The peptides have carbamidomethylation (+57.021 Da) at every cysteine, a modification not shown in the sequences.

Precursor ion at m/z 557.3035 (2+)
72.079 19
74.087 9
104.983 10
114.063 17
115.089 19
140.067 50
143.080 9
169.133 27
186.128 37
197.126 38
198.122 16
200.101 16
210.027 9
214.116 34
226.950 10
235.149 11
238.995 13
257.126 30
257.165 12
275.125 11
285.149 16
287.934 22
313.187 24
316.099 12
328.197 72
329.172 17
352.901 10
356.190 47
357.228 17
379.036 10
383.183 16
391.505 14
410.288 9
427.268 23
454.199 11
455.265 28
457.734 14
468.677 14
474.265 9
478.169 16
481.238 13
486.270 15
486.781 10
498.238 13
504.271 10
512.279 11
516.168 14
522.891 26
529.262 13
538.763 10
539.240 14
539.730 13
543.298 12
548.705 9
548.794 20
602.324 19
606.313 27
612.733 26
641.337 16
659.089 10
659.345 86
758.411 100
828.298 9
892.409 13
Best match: AAGGVVGGADIAR, near certain, 99%
PTMs: none
Molecular formula: C46H80N16O16
Precursor error: -1.2 ppm
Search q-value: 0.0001
Source protein: Glycerol-3-phosphate dehydrogenase (glpB, I3R4Z6)
Protein positions: 385-397
Labelled peaks:
72.079 19 V immonium
74.087 9 none
104.983 10 none
114.063 17 none
115.089 19 a2
140.067 50 none
143.080 9 b2
169.133 27 none
186.128 37 none
197.126 38 none
198.122 16 none
200.101 16 b3
210.027 9 none
214.116 34 internal GGV
226.950 10 none
235.149 11 none
238.995 13 none
257.126 30 b4
257.165 12 none
275.125 11 none
285.149 16 none
287.934 22 none
313.187 24 internal GGVV
316.099 12 none
328.197 72 a5
329.172 17 none
352.901 10 none
356.190 47 b5
357.228 17 none
379.036 10 none
383.183 16 none
391.505 14 none
410.288 9 none
427.268 23 a6
454.199 11 none
455.265 28 b6
457.734 14 none
468.677 14 none
474.265 9 y4
478.169 16 none
481.238 13 none
486.270 15 y11++
486.781 10 none
498.238 13 none
504.271 10 none
512.279 11 b7
516.168 14 none
522.891 26 none
529.262 13 none
538.763 10 none
539.240 14 none
539.730 13 none
543.298 12 none
548.705 9 none
548.794 20 precursor-NH3++
602.324 19 y6
606.313 27 none
612.733 26 none
641.337 16 y7-H2O
659.089 10 none
659.345 86 y7
758.411 100 y8
828.298 9 none
892.409 13 none

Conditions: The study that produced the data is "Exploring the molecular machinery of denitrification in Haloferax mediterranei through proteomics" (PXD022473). Taxon: Haloferax mediterranei ATCC 33500. Sample conditions: strain: R-4 (ATCC 33500); material: membrane fraction (detergent micelles); genotype: wild type; treatment: anaerobic with 50 mM nitrate (denitrifying); time: 6 days anaerobic incubation; medium: 20% salt water with 0.5% yeast extract; extract: Triton X-100 solubilised membrane proteins; method: reversed-phase peptide LC, positive ESI QTOF, Auto MS/MS. Protease used: trypsin. How were the ions fragmented? By CID.